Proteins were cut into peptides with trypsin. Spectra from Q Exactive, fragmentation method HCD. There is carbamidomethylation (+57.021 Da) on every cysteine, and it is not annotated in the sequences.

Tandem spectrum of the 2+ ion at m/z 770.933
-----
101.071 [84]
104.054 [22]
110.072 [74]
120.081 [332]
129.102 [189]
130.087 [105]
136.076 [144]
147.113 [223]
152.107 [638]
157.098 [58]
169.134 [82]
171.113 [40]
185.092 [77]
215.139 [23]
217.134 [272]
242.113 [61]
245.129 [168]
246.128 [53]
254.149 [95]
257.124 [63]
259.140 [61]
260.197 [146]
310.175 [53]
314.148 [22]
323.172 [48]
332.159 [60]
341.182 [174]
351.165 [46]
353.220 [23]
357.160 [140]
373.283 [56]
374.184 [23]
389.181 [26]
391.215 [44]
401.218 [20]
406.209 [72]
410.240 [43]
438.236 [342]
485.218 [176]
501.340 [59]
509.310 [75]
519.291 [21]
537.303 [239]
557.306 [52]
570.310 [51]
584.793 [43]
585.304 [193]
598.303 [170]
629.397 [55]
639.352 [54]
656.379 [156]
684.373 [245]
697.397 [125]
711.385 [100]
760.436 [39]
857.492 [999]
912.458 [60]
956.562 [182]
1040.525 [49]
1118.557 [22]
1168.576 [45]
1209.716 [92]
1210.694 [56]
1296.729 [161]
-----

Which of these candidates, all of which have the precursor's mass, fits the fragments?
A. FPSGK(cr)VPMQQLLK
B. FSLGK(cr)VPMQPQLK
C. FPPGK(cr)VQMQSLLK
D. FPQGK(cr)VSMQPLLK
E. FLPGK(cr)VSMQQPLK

A.

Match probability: 99%
Ions assigned: 147.113 y1, 260.197 y2, 373.283 y3, 501.340 y4, 629.397 y5, 760.436 y6, 857.492 y7, 956.562 y8, 1209.716 y10, 1296.729 y11, 697.397 y12^2, 245.129 b2, 332.159 b3, 389.181 b4, 585.304 b5, 684.373 b6, 391.215 b7^2, 912.458 b8, 1040.525 b9, 1168.576 b10, 584.793 b10^2, 129.102 y1-18, 130.087 y1-17, 314.148 b3-18, 217.134 a2, 557.306 a5, 656.379 a6, 157.098 internal PS-28, 185.092 internal PS, 242.113 internal PSG, 254.149 internal GK(cr), 257.124 internal QQ, 323.172 internal SGK(cr)-18, 341.182 internal SGK(cr), 353.220 internal GK(cr)V, 357.160 internal PMQ, 438.236 internal PSGK(cr), 485.218 internal PMQQ, 537.303 internal PSGK(cr)V, 598.303 internal PMQQL, 711.385 internal PMQQLL, 101.071 imm Q, 104.054 imm M, 120.081 imm F